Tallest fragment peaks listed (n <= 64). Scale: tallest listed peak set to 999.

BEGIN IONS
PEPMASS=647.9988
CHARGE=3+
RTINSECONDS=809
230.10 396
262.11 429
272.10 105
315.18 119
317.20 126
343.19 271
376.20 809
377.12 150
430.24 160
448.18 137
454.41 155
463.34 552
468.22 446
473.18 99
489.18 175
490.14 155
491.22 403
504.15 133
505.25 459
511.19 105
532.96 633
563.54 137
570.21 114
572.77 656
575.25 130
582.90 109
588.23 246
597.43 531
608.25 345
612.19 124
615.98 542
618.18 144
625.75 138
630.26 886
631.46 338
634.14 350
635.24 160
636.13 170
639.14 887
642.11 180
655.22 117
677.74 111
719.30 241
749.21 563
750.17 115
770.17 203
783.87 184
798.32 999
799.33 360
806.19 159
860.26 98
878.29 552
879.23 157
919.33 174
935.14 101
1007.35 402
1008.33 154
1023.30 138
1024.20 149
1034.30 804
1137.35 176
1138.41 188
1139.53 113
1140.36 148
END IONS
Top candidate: [+229.1629]-SPSSPIHEEDEEK[+229.1629] (very high)
PTMs: a TMT 6/10/11-plex tag on the N-terminus and a TMT 6/10/11-plex tag on K13
Error: +0.7 ppm
Cleavages seen: 9 of 12
Protein: E3 ubiquitin-protein ligase MGRN1 (MGRN1, O60291)
Residues: 457-469
Assigned peaks: 376.20: y1, 505.25: y2, 634.14: y3, 749.21: y4, 878.29: y5, 1007.35: y6, 504.15: y6²⁺, 572.77: y7²⁺, 677.74: y9²⁺, 317.20: b1, 588.23: b4, 798.32: b6, 468.22: b7²⁺, 532.96: b8²⁺, 597.43: b9²⁺, 655.22: b10²⁺, 719.30: b11²⁺, 783.87: b12²⁺, 860.26: y5-H2O, 570.21: b4-H2O, 473.18: a3, 642.11: precursor-H2O³⁺, 377.12: y1+i, 635.24: y3+i, 750.17: y4+i, 799.33: b6+i, 879.23: y5+i, 1008.33: y6+i

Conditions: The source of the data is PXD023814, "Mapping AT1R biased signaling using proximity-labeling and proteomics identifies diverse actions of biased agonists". Sampled organism(s): Homo sapiens. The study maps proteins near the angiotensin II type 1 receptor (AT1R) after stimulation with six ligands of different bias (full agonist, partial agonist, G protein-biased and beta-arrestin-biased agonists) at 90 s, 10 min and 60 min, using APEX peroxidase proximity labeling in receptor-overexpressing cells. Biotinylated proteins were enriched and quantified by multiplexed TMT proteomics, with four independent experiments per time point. Conditions of this sample: material: cells (streptavidin-enriched proximity-labeled proteins); genotype: doxycycline-inducible AT1R-APEX overexpression; extract: biotin-streptavidin enrichment; method: TMT multiplexed labeling, Orbitrap. Protease: trypsin. The data were collected using CID fragmentation. Fragment masses are of low resolution, good to about 0.5 m/z.